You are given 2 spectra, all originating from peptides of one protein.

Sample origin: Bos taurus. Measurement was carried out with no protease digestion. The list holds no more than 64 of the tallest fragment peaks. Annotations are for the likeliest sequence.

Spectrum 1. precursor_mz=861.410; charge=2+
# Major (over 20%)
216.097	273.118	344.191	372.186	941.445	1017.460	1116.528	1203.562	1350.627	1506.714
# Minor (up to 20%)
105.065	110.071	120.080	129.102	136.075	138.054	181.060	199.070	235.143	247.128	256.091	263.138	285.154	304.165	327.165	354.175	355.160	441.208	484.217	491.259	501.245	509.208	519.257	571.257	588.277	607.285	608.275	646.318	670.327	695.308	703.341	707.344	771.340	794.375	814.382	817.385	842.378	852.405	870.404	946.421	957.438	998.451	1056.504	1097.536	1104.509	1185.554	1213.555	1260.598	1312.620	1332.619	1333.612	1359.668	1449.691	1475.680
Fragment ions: 247.128 y2; 646.318 y5; 703.341 y6; 817.385 y7; 946.421 y8; 1017.460 y9; 1116.528 y10; 1203.562 y11; 1350.627 y12; 1449.691 y13; 1506.714 y14; 216.097 b2; 273.118 b3; 372.186 b4; 519.257 b5; 1213.555 b12; 607.285 b12(2+); 1312.620 b13; 1475.680 b14; 1185.554 y11-H2O; 1332.619 y12-H2O; 1333.612 y12-NH3; 199.070 b2-NH3; 256.091 b3-NH3; 354.175 b4-H2O; 355.160 b4-NH3; 501.245 b5-H2O; 588.277 b6-H2O; 344.191 a4; 491.259 a5; 852.405 parent-H2O(2+); 235.143 internal VY-CO; 263.138 internal VY; 285.154 internal QGV; 304.165 internal GVF; 110.071 Imm-H; 120.080 Imm-F; 136.075 Imm-Y
ID: SQGVFSVAENGHVYVE
Confidence in the match: almost certain
Runners-up: none

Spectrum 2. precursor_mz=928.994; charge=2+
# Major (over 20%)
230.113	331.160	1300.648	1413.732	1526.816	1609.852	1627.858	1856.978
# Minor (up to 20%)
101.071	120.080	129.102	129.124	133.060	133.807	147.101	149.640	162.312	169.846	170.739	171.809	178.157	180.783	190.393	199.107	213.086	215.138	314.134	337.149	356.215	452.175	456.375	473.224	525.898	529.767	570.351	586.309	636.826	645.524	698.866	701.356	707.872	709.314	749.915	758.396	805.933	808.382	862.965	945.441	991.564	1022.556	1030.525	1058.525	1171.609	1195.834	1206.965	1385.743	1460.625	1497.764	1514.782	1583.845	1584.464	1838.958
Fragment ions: 133.060 y1; 230.113 y2; 331.160 y3; 337.149 b3; 452.175 b4; 709.314 b6; 808.382 b7; 945.441 b8; 473.224 b8(2+); 1058.525 b9; 529.767 b9(2+); 1171.609 b10; 586.309 b10(2+); 1300.648 b11; 1413.732 b12; 1526.816 b13; 1627.858 b14; 862.965 b15(2+); 213.086 y2-NH3; 314.134 y3-NH3; 1609.852 b14-H2O; 1030.525 a9; 1385.743 a12; 1856.978 parent; 199.107 internal TP; 215.138 internal IT; 356.215 internal IIE; 101.071 Imm-Q
ID: [-17.0265]-QPQDKEVHIIELITPN
Confidence in the match: almost certain
Runners-up: none

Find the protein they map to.
Transforming growth factor beta receptor type 3 (TGFBR3, A0A3Q1M0W4).

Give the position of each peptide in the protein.
QPQDKEVHIIELITPN (239-254), SQGVFSVAENGHVYVE (618-633).

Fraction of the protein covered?
4%, that is 32 of 862 residues.